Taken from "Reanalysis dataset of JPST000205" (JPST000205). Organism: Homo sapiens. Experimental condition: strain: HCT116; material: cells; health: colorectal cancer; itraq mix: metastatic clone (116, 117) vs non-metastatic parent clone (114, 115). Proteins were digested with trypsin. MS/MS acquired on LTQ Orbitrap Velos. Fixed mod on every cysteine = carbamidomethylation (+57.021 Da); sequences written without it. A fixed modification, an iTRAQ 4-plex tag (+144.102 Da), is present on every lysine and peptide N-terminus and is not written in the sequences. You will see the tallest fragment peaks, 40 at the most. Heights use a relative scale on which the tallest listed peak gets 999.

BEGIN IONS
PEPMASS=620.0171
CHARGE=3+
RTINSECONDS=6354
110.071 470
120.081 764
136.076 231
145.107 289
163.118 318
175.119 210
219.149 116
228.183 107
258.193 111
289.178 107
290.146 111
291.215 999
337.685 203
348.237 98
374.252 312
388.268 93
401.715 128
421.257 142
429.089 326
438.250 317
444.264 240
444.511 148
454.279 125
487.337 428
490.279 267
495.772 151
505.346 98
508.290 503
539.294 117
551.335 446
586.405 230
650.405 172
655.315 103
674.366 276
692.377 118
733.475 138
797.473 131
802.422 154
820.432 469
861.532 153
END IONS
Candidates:
1. LYSPSQIGAFVLM(+15.99)K (confidence 99%)
Share of listed intensity explained: 64%
Backbone bonds with an ion: 10 of 13
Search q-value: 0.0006
From protein: Stress-70 protein, mitochondrial (HSPA9, P38646)
Peak identities:
- F immonium, 120.081
- Y immonium, 136.076
- b1, 258.193
- y1, 291.215
- y2-CH4SO, 374.252
- b2, 421.257
- y2, 438.250
- y3-CH4SO, 487.337
- b3-H2O, 490.279
- b3, 508.290
- y3, 551.335
- y4-CH4SO, 586.405
- y4, 650.405
- b5-H2O, 674.366
- b5, 692.377
- y5-CH4SO, 733.475
- y5, 797.473
- b6-H2O, 802.422
- b6, 820.432
- y7-CH4SO, 861.532